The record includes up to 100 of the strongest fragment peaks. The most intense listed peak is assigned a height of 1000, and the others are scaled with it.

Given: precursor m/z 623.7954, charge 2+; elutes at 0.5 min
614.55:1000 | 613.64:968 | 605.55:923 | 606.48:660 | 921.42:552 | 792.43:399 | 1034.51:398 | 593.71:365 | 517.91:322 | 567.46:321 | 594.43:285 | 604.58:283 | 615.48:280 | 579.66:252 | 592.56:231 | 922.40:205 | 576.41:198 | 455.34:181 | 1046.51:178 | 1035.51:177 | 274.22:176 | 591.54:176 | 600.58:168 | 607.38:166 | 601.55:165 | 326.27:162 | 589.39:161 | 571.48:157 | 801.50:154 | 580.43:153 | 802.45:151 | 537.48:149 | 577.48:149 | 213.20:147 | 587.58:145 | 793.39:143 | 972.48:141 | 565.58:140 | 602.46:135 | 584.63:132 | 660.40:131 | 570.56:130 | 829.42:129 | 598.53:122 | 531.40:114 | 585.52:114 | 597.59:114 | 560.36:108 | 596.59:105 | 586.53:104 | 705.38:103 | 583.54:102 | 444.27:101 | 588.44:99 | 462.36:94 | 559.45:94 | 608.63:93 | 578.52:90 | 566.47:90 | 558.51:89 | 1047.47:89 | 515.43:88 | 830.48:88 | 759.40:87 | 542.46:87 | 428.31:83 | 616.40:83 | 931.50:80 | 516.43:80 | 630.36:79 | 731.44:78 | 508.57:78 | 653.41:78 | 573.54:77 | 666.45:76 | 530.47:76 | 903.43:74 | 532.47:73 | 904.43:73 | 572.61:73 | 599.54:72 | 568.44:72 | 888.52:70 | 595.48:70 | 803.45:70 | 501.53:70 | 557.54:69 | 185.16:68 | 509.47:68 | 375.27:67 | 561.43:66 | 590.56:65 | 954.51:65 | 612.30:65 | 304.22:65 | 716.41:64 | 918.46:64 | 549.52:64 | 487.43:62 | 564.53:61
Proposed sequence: [+42.0106]-AVIESENSAER (80%)
Peak assignments: 614.55: precursor-H2O++ | 921.42: y8 | 792.43: y7 | 1034.51: y9 | 517.91: y9++ | 567.46: y10++ | 922.40: y8 isotope | 576.41: y5 | 455.34: b4 | 1035.51: y9 isotope | 326.27: b3 | 213.20: b2 | 793.39: y7 isotope | 705.38: y6 | 444.27: y4-H2O | 462.36: y4 | 542.46: b5 | 653.41: b6-H2O | 903.43: y8-H2O | 185.16: a2 | 375.27: y3 | 304.22: y2

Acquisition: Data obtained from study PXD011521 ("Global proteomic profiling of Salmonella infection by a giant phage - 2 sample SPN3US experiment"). The study profiles the proteome of Salmonella enterica serovar Typhimurium cells infected with the giant phage SPN3US. It compares them with an uninfected culture at 20 minutes post infection. Each sample's gel lane was cut into six slices that were analysed separately. Cells pelleted and boiled in SDS buffer; SDS-PAGE with six gel slices per lane; TCEP reduction, iodoacetamide alkylation, trypsin digestion; label-free HPLC-ESI-MS/MS on an LTQ Orbitrap Velos Pro. Proteolysis was carried out with trypsin. Data were collected on LTQ Orbitrap Velos. Fragments were measured at unit resolution, so match them within 0.5 m/z.